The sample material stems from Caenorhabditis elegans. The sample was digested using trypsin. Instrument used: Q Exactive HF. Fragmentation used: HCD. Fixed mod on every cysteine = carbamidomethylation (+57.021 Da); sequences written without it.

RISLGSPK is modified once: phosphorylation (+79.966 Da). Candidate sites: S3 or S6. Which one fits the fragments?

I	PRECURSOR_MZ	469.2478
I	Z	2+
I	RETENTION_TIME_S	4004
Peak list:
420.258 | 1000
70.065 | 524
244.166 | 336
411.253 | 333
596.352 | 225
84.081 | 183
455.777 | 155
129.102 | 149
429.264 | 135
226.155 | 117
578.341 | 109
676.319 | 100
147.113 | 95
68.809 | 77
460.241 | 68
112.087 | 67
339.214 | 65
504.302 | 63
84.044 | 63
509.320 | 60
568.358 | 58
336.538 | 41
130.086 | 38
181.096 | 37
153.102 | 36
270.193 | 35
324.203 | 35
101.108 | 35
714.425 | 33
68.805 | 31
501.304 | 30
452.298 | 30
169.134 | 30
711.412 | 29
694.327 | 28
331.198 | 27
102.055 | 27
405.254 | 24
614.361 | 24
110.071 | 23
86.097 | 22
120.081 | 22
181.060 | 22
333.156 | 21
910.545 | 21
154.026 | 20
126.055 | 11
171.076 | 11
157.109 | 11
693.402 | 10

It is on S3, making the peptide RIS[Phospho]LGSPK. Checked against y3 at 331.198 and y5 at 501.304: S3 fits, no fit for S6.

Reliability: 0.99
Marked peaks: immonium P (70.065), immonium K-NH3 (84.081), immonium L/I (86.097), immonium K (101.108), immonium R-NH3 (112.087), y1-H2O (129.102), y1-NH3 (130.086), y1 (147.113), y2-H2O (226.155), y2 (244.166), b2 (270.193), y3 (331.198), b3-H3PO4 (339.214), p-H3PO4^2+ (420.258), b4-H3PO4 (452.298), p-H2O^2+ (460.241), y5 (501.304), b5-H3PO4 (509.320), b6-H3PO4 (596.352), b6-H2O (676.319), b7-H3PO4 (693.402), b6 (694.327)